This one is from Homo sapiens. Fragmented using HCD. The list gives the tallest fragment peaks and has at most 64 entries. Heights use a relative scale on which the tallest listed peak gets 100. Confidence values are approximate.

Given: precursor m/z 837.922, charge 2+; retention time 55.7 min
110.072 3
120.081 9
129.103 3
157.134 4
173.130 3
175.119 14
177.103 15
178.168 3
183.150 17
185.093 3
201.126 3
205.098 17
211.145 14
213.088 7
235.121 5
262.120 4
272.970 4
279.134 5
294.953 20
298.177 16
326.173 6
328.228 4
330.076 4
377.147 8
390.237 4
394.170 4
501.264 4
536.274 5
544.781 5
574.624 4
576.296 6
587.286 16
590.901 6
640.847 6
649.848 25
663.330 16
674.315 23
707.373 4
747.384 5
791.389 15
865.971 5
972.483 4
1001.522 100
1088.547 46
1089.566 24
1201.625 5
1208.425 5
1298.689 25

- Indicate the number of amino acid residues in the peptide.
  It has 16 residues.

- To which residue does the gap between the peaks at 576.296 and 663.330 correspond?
  The spacing of 87.034 matches serine (S), whose residue mass is 87.032.

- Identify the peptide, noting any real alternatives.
  GFGDPLSPLQSMAAQR [very strong]

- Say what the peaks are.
    1001.522 y9
  1088.547 y10
  1298.689 y12
  649.848 y12^2
  674.315 b7
  205.098 b2
  183.150 int PL-28
  663.330 y6
  298.177 int PLS
  587.286 b6
  177.103 a2
  791.389 y7
  175.119 y1
  211.145 int PL
  120.081 immonium F
  377.147 b4
  213.088 int DP
  576.296 y5
  326.173 int DPL
  640.847 y12-18^2
  1201.625 y11
  536.274 y10-17^2
  544.781 y10^2
  262.120 b3
  501.264 y9^2
  707.373 y13^2
  173.130 int LS-28
  201.126 int LS
  185.093 int SP

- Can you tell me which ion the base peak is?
  Ion y9 is the peak at m/z 1001.522: the last 9 residues (PLQSMAAQR), charge 1+.

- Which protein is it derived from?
  Poly(U)-binding-splicing factor PUF60 (PUF60, Q9UHX1), residues 106 to 121.